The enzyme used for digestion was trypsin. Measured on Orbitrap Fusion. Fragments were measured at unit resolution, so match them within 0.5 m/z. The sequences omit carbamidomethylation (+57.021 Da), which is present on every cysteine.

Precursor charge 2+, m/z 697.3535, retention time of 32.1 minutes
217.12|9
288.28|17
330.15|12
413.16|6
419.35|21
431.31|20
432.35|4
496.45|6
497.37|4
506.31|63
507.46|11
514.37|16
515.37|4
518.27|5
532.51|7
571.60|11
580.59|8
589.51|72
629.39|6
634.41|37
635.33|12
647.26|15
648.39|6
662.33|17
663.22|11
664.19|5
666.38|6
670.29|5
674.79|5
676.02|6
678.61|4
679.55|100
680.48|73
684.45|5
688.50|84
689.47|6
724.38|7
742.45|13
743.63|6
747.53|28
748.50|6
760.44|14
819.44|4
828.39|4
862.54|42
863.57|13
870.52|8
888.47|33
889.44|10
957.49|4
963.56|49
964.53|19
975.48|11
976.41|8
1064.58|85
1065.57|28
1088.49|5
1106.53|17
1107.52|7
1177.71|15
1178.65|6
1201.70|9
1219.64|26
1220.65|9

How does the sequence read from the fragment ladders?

A precursor at m/z 697.3535 with charge 2+ means a neutral mass of 1392.692 Da.

y ions read from the C-terminal end; the starting point is water plus a proton (19.018):
y2 288.28: +269.26 = a gap that fits L/I + R (order open)
y3 419.35: +131.07 = M
y4 506.31: +86.96 = S
y5 634.41: +128.10 = K/Q
y6 747.53: +113.12 = L/I
y7 862.54: +115.01 = D
y8 963.56: +101.02 = T
y9 1064.58: +101.02 = T
y10 1177.71: +113.13 = L/I
From the last y ion to the whole peptide (MH+): 215.99 = a gap that fits D + T, or E + S (order open)

Take a proton (1.007) as the start and read the b series from the N-terminus:
b2 217.12: +216.11 = a gap that fits D + T, or E + S (order open)
b3 330.15: +113.03 = L/I
b4 431.31: +101.16 = T
b6 647.26: +215.95 = a gap that fits D + T, or E + S (order open)
b7 760.44: +113.18 = L/I
b8 888.47: +128.03 = K/Q
b9 975.48: +87.01 = S
b10 1106.53: +131.05 = M
b11 1219.64: +113.11 = L/I
Difference between MH+ less water and the last b ion: 156.05 = R

Putting the steps together: <gap 216.11>LTTDL(K/Q)SMLR. This is not a full sequence. Any L could be I.

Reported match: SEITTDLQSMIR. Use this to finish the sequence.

SE weighs 216.075, for the gap of 216.11.
Peptide mass: 1392.692 Da (calculated).

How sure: 99%
Annotation: 1064.58 is y9, 688.50 is p-H2O^2, 589.51 is y10^2, 506.31 is y4, 963.56 is y8, 862.54 is y7, 634.41 is y5, 888.47 is b8, 747.53 is y6, 1065.57 is y9 M+1, 1219.64 is b11, 419.35 is y3, 431.31 is b4, 964.53 is y8 M+1, 288.28 is y2, 1106.53 is b10, 514.37 is b5-H2O, 1177.71 is y10, 647.26 is b6, 760.44 is b7, 742.45 is b7-H2O, 863.57 is y7 M+1, 330.15 is b3, 635.33 is y5 M+1, 975.48 is b9, 507.46 is y4 M+1, 889.44 is b8 M+1, 1220.65 is b11 M+1, 217.12 is b2, 1201.70 is b11-H2O, 976.41 is b9 M+1, 870.52 is b8-H2O, 1107.52 is b10 M+1, 748.50 is y6 M+1, 648.39 is b6 M+1, 629.39 is b6-H2O, 413.16 is b4-H2O, 743.63 is b7-H2O M+1, 1178.65 is y10 M+1, 1088.49 is b10-H2O, 957.49 is b9-H2O, 515.37 is b5-H2O M+1, 432.35 is b4 M+1